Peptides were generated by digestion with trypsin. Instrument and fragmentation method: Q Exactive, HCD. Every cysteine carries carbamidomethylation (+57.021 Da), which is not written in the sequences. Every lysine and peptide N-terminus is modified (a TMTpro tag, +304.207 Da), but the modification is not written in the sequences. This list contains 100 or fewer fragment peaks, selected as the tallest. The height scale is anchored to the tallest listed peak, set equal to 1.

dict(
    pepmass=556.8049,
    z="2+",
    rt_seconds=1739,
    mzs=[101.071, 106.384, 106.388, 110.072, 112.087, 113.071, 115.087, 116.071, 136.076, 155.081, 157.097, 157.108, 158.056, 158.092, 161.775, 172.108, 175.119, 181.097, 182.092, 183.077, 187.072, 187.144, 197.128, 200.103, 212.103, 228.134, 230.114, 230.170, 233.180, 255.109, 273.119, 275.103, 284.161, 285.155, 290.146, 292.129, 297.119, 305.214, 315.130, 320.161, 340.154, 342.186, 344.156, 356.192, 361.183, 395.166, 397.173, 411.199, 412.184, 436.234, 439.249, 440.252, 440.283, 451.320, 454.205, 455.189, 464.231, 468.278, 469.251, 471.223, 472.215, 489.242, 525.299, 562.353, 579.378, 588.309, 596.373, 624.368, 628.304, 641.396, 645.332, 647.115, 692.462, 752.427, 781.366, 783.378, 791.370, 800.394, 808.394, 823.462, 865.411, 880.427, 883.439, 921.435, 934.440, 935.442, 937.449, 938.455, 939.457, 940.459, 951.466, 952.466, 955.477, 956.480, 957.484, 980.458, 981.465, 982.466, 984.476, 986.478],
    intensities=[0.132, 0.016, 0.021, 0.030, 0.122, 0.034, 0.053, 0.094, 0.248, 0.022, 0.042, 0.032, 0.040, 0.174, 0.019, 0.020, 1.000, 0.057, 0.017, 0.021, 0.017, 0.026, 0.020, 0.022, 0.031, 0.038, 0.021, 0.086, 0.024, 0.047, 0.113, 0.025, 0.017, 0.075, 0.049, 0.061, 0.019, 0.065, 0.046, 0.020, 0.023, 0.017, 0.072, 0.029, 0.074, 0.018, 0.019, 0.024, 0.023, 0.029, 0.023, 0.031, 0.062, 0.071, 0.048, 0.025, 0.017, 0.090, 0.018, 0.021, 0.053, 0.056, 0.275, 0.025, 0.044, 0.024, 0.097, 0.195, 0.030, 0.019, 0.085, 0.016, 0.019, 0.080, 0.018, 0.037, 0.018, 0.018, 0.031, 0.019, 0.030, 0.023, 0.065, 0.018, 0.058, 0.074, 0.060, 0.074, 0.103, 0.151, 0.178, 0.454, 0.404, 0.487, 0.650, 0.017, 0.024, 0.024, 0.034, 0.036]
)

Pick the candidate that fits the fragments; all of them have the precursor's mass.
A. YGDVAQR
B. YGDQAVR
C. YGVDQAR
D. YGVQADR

The answer is D. b and y ions with a match: 5 for A, 5 for B, 7 for C and 11 for D.

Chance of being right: 99%
Assignments:
- 175.12: y1
- 290.15: y2
- 361.18: y3
- 489.24: y4
- 588.31: y5
- 645.33: y6
- 468.28: b1
- 525.30: b2
- 624.37: b3
- 752.43: b4
- 823.46: b5
- 157.11: y1-H2O
- 158.09: y1-NH3
- 273.12: y2-NH3
- 344.16: y3-NH3
- 472.22: y4-NH3
- 628.30: y6-NH3
- 440.28: a1
- 596.37: a3
- 285.16: int. GVQ
- 315.13: int. QAD
- 356.19: int. GVQA
- 101.07: imm. Q
- 112.09: imm. R-NH3
- 136.08: imm. Y
- 305.21: tag ion